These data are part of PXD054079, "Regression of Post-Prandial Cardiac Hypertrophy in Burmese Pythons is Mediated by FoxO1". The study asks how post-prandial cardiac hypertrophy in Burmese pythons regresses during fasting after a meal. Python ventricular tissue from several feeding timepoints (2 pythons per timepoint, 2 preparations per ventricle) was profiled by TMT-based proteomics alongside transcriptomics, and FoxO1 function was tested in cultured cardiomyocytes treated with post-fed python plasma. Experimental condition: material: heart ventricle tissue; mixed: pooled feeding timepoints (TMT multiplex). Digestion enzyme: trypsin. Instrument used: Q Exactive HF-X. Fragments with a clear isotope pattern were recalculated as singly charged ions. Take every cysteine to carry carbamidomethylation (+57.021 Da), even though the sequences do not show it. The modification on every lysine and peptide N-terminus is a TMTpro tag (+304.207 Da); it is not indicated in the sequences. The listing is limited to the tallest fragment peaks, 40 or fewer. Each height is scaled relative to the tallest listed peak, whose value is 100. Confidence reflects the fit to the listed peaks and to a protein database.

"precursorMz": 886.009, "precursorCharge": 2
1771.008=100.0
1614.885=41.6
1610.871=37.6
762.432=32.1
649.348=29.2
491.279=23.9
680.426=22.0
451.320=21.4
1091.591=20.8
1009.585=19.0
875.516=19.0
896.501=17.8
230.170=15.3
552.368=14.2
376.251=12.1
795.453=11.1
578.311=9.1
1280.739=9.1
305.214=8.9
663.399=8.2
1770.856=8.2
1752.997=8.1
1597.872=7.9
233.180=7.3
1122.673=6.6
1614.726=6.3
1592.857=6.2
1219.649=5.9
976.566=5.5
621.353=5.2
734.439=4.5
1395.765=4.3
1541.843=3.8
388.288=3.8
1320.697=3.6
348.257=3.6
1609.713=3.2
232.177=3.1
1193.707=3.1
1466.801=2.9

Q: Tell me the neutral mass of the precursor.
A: 1770.003 Da, the result of (m/z minus 1.00728) times 2.

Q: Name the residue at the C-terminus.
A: K, lysine.

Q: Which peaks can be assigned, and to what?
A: 1771.008 (precursor); 762.432 (b5); 649.348 (b4); 491.279 (b2); 680.426 (y3); 451.320 (y1); 1091.591 (b8); 1009.585 (y6); 875.516 (b6); 896.501 (y5); 552.368 (y2); 376.251 (b1); 795.453 (y4); 578.311 (b3); 1280.739 (y9); 305.214 (intact tag); 663.399 (y3-NH3); 1122.673 (y7); 1219.649 (b9); 976.566 (b7); 621.353 (a4); 734.439 (a5); 1395.765 (y10); 1320.697 (b10); 348.257 (a1); 1193.707 (y8)

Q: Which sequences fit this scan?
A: ADSAILTDQTK (99%)

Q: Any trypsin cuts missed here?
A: None were missed.

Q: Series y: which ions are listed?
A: y1, y2, y3, y4, y5, y6, y7, y8, y9 and y10.

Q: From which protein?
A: Protein unc-45 homolog B (UNC45B, A0A9F2WF69), residues 636 to 646.